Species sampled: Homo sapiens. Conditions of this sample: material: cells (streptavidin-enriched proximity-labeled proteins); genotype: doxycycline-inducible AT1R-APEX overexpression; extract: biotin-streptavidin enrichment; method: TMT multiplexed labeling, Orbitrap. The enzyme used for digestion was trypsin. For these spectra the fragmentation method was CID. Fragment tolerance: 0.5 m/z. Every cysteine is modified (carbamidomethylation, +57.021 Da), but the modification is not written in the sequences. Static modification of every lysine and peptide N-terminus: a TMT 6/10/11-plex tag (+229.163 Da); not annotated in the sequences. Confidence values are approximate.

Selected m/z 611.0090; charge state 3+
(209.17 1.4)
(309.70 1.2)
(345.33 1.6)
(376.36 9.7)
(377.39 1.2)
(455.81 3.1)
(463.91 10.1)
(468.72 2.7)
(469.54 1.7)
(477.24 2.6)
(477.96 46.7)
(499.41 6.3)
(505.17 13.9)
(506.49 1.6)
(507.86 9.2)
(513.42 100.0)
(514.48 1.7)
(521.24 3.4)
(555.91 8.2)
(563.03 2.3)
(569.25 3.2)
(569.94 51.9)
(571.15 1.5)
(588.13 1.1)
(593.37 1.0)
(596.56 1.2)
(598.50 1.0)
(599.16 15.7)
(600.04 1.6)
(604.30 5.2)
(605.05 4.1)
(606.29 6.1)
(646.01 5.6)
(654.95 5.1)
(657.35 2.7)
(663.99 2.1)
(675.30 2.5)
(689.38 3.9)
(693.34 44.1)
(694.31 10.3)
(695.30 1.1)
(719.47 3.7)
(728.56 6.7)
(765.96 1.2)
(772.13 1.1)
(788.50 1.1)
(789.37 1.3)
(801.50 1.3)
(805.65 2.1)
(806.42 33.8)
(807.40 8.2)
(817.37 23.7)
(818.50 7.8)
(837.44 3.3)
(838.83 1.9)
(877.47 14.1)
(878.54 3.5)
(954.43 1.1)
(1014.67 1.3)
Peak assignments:
mz,ion
376.36,y1 +K
505.17,y2 +E
606.29,y3 +T
693.34,y4 +S
806.42,y5 +I
877.47,y6 +A
507.86,y7^2 +H
521.24,b3 +AYG
689.38,b5 +PA
817.37,b6 +Q
954.43,b7 +H
477.96,b7^2
513.42,b8^2 +A
569.94,b9^2 +I
663.99,b11^2 +ST
728.56,b12^2 +E
468.72,b7-H2O^2
654.95,b11-H2O^2
719.47,b12-H2O^2
377.39,y1 13C
694.31,y4 13C
807.40,y5 13C
818.50,b6 13C
878.54,y6 13C
What it could be: {"AYGPAQHAISTEK": "confident"}
PTMs: only the fixed ones; Formula: C76[13C]8H133N19[15N]2O24; Monoisotopic mass: 1830.0041 Da; Protein: 14 kDa phosphohistidine phosphatase (PHPT1, Q9NRX4); Neutral mass: 1830.005 Da; Order taken from the database: A1-G3, P4-A5